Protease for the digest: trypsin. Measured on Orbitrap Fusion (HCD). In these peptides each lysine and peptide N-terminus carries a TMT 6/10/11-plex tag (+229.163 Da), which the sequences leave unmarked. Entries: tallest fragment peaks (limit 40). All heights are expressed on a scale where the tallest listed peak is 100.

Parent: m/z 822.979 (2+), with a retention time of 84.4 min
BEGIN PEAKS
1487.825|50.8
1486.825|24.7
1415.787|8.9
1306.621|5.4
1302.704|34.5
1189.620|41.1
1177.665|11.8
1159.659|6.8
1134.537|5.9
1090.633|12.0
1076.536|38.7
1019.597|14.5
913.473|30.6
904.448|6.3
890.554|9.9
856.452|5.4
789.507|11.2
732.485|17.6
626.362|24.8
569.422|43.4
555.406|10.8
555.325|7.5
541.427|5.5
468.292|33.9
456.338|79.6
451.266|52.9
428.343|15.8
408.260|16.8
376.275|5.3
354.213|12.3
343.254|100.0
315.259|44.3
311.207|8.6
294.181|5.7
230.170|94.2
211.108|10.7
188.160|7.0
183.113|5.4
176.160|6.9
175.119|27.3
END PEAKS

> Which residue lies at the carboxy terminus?
Arginine [R].

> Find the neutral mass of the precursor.
Mass (neutral) 1643.943 Da, computed as (m/z − 1.00728) × 2.

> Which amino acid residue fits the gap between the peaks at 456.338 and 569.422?
The interval measures 113.084 and matches leucine or isoleucine (L/I), residue mass 113.084.

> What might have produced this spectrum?
LILYGTEASPPVR
How sure: 99%

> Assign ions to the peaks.
175.119 = y1, 230.170 = tag ion, 294.181 = int PPV, 315.259 = a1, 343.254 = b1, 354.213 = y3-NH3, 428.343 = a2, 451.266 = y4-NH3, 456.338 = b2, 468.292 = y4, 541.427 = a3, 555.325 = y5, 569.422 = b3, 626.362 = y6, 732.485 = b4, 789.507 = b5, 856.452 = y8, 890.554 = b6, 913.473 = y9, 1019.597 = b7, 1076.536 = y10, 1090.633 = b8, 1159.659 = b9-H2O, 1177.665 = b9, 1189.620 = y11, 1302.704 = y12